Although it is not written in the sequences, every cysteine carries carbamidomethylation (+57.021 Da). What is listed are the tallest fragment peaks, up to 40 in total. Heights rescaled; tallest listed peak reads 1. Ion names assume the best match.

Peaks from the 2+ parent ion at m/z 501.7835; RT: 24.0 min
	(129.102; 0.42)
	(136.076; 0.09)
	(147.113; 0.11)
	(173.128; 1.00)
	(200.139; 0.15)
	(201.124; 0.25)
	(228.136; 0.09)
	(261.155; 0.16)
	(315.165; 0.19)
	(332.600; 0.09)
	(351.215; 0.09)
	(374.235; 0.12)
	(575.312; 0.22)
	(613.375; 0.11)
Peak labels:
- 129.102: y1-H2O
- 147.113: y1
- 173.128: a2
- 201.124: b2
- 261.155: y2
- 315.165: b3
- 374.235: y3
- 575.312: y5
Rank 1: SINISNINK (0.99)
Formula: C42H75N13O15 | Calculated monoisotopic mass: 1001.5506 Da | Explained intensity: 80% | Bonds covered: 6 of 8

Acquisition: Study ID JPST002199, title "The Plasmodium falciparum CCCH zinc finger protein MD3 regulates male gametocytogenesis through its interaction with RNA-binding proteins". BioID proximity labelling in gametocytes, streptavidin enrichment of biotinylated proteins, then LC-MS/MS proteomics. Recorded for this sample: organism: Plasmodium falciparum. Protein digestion was performed with trypsin. Fragmentation was done with HCD.